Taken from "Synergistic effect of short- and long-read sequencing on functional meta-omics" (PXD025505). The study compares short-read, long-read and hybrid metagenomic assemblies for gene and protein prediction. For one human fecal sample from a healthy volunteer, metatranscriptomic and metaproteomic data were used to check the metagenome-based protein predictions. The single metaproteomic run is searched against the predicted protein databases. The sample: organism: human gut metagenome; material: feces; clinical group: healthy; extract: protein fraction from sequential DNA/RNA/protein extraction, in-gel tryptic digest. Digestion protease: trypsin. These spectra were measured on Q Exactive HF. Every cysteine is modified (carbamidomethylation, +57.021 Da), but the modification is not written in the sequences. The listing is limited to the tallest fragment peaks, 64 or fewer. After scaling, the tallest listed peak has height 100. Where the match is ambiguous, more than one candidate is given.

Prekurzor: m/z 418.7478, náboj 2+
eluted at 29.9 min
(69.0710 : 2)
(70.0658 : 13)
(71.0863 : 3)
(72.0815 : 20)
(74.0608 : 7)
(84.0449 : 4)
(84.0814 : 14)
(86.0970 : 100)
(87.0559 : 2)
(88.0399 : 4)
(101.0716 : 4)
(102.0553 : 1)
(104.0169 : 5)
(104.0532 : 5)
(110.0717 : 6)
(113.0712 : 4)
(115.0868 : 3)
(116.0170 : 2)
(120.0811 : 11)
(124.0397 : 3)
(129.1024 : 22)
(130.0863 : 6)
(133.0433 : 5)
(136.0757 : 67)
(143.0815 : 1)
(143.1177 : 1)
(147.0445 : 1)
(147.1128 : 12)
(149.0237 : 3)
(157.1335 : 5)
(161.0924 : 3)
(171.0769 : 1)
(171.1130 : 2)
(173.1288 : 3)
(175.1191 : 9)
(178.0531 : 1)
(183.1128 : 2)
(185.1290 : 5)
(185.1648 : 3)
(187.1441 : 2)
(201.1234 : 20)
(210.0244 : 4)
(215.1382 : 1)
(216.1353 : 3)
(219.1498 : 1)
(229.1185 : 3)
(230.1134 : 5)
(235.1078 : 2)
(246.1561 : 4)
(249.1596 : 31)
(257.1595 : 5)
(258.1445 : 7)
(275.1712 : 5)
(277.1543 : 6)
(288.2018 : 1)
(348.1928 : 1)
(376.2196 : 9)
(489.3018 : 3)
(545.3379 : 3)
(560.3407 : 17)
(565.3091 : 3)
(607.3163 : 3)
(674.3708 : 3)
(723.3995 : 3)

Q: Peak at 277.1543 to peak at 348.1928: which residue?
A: The spacing of 71.0385 matches alanine (A), whose residue mass is 71.0371.

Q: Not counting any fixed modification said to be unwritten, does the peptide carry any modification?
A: No, there is none to report.

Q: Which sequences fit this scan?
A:
1. LYALTQK | 99%

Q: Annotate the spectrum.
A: immonium T = 74.06, immonium Q-NH3 = 84.04, immonium K-NH3 = 84.08, immonium L/I = 86.10, immonium Q = 101.07, y1-H2O = 129.10, y1-NH3 = 130.09, immonium Y = 136.08, y1 = 147.11, internal-AL-CO = 157.13, internal-AL = 185.13, internal-LT-CO = 187.14, internal-LT = 215.14, internal-TQ = 230.11, internal-YA = 235.11, a2 = 249.16, y2-H2O = 257.16, y2-NH3 = 258.14, y2 = 275.17, b2 = 277.15, b3 = 348.19, y3 = 376.22, y4 = 489.30, y5 = 560.34, y6 = 723.40

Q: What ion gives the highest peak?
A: Peak m/z 86.0970 -> immonium L/I: the immonium ion of leucine or isoleucine.

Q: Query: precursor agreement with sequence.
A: The theoretical m/z is 418.7475, which gives an error of +0.8 ppm.

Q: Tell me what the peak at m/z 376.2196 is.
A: The m/z 376.2196 peak is y3, meaning the last 3 residues (TQK), charge 1+.